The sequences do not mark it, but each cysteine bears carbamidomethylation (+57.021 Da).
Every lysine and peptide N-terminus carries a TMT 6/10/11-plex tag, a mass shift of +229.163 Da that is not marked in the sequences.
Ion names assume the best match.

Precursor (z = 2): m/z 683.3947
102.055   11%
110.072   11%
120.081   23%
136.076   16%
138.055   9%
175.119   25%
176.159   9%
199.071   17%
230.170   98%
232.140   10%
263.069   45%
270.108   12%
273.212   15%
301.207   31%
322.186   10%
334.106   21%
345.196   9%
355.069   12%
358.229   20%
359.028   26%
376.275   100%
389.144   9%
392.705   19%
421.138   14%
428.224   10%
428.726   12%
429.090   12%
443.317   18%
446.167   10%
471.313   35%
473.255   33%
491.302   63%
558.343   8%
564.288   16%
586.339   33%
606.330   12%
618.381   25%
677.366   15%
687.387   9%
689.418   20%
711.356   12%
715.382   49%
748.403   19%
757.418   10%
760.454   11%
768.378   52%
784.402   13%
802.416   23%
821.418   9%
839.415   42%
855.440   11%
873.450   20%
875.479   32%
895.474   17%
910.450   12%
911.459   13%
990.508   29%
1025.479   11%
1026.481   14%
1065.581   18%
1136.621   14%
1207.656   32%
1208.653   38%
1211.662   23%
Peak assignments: {"376.28": "y1", "491.30": "y2", "606.33": "y3", "677.37": "y4", "748.40": "y5", "895.47": "y6", "1065.58": "y8", "301.21": "b1", "358.23": "b2", "471.31": "b3", "618.38": "b4", "689.42": "b5", "760.45": "b6", "875.48": "b7", "990.51": "b8", "273.21": "a1", "443.32": "a3", "120.08": "imm(F)", "230.17": "whole tag"}
Proposed sequence: AGLFAADDK
How sure: 0.99
PTMs: only the fixed ones
Monoisotopic mass: 1364.7706 Da
Error: +3.1 ppm
Share of listed intensity explained: 42%
Bond coverage: 8 of 8
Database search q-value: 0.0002
Protein's organism: Oceanidesulfovibrio marinus
Measured neutral mass: 1364.775 Da
Order taken from the database: none
Probable second peptide in the scan: DQLESAM[+15.9949]DAAGFQNFR [z=3] - y1 175.12, y2 322.19, b2 473.26, y4 564.29, b3 586.34, y5 711.36, b4 715.38, y6 768.38, b5 802.42, y7 839.42, b6 873.45, y8 910.45, y9 1025.48

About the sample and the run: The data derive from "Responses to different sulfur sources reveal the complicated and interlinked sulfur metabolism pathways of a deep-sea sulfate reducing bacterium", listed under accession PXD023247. The sample derives from Oceanidesulfovibrio marinus. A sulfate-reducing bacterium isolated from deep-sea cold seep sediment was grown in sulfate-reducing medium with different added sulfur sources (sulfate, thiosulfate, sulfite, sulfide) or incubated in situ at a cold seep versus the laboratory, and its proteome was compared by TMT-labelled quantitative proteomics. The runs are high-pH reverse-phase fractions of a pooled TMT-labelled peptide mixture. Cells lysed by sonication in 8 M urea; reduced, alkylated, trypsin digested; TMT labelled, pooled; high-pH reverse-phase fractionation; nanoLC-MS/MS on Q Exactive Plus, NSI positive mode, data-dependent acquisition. Recorded for this sample: run type: fraction series; strain: CS1; material: cells. enzyme=trypsin. Fragment spectra were generated by HCD and measured on Q Exactive Plus.